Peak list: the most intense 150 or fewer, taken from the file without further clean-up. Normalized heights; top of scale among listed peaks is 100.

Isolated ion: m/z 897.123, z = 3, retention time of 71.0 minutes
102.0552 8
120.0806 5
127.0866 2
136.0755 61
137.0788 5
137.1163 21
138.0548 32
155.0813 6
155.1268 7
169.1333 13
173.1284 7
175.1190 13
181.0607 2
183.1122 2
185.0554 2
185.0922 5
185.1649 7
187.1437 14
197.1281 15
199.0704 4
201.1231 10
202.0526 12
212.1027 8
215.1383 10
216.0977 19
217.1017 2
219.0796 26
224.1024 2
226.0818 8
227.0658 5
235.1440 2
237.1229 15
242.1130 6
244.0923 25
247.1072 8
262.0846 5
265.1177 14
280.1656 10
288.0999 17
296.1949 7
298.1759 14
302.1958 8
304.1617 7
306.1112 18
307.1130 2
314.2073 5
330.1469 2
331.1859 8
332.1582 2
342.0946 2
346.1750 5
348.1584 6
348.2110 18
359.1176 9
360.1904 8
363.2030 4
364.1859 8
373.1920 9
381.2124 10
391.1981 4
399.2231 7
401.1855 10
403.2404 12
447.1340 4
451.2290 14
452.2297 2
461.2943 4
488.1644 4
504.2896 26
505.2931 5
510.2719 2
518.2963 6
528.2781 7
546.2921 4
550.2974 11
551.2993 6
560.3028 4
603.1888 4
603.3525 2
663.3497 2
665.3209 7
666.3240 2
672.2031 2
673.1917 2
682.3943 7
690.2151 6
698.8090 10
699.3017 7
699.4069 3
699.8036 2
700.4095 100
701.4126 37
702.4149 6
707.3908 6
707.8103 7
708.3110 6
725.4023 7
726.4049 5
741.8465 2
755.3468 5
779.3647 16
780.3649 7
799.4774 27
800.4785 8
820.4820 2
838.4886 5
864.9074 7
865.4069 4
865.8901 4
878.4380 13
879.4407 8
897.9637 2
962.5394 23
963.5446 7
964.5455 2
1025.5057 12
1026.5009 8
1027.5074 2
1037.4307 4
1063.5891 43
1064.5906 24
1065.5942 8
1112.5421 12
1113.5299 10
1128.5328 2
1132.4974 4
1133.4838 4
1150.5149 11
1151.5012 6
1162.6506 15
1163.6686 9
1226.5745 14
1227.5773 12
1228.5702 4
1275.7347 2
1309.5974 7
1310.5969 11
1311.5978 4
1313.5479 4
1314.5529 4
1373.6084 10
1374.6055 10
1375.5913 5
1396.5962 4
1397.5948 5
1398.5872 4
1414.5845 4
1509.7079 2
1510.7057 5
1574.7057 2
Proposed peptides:
  NEDEDSPNK(+8)LYTLVTYVPVTTFK(+8) 99%
Formula: C109[13C]12H185N23[15N]4O41; Monoisotopic mass: 2688.3505 Da; Bond coverage: 19 of 22; Organism: Homo sapiens
Explained peaks: y6 = 700.4095; immonium Y = 136.0755; y9 = 1063.5891; y6 isotope = 701.4126; y7 = 799.4774; y4 = 504.2896; b2 = 244.0923; y9 isotope = 1064.5906; y8 = 962.5394; y1-H2O = 137.1163; a2 = 216.0977; internal-PNK(+8) = 348.2110; internal-YT-CO = 237.1229; y10 = 1162.6506; internal-VP = 197.1281; internal-PVT = 298.1759; internal-TL-CO = 187.1437; internal-YT = 265.1177; internal-VP-CO = 169.1333; y3 = 403.2404; b10 = 1150.5149; internal-VT = 201.1231; internal-PVT-H2O = 280.1656; b12-H2O++ = 698.8090; internal-TL = 215.1383; b3 = 359.1176; internal-YT-H2O = 247.1072; internal-PN = 212.1027; y7 isotope = 800.4785; y2 = 302.1958; b2-H2O = 226.0818; internal-YVP = 360.1904; internal-VTY = 364.1859; immonium E = 102.0552; y9 2nd isotope = 1065.5942; y8 isotope = 963.5446; internal-VPV = 296.1949; internal-PNK(+8)LYT = 725.4023; y6-H2O = 682.3943; b12-NH3++ = 699.3017; internal-PVTT = 399.2231; internal-VT-CO = 173.1284; y1 = 155.1268; b12++ = 707.8103; y6 2nd isotope = 702.4149; b6 = 690.2151; b12++ isotope = 708.3110; immonium F = 120.0806; internal-VTY-H2O = 346.1750; b2-NH3 = 227.0658; b12-NH3 = 1397.5948; b13-H2O++ = 755.3468; y4 isotope = 505.2931; immonium Y isotope = 137.0788; internal-PNK(+8)LYT isotope = 726.4049; internal-TLV = 314.2073; internal-SP = 185.0922; b11 = 1313.5479; internal-PNK(+8)L = 461.2943; b5 = 603.1888; b12-H2O = 1396.5962; b11 isotope = 1314.5529; internal-PVTTF = 546.2921; b10-NH3 = 1133.4838; b4 = 488.1644; b12-NH3 isotope = 1398.5872; internal-DEDS = 447.1340; b10-H2O = 1132.4974; b9 = 1037.4307; internal-VT-H2O = 183.1122; y8 2nd isotope = 964.5455; a2 isotope = 217.1017; b13-H2O = 1509.7079; y5 = 603.3525; b6-NH3 = 673.1917; b12-NH3++ isotope = 699.8036; b6-H2O = 672.2031; b3-NH3 = 342.0946; y11 = 1275.7347

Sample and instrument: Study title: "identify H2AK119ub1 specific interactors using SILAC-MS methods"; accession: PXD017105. The analysed material came from Homo sapiens. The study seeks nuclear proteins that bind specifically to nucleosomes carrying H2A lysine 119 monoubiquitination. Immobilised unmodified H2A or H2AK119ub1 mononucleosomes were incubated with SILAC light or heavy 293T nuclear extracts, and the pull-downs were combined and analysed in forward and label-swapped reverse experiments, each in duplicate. Sample conditions: strain: HEK293T; material: nuclear extract pull-down; extract: mononucleosome pull-down, in-gel digest; bait: H2AK119ub1 mononucleosome and unmodified H2A mononucleosome mixed. Proteolysis: trypsin. The spectra come from Q Exactive, and fragmentation was by HCD.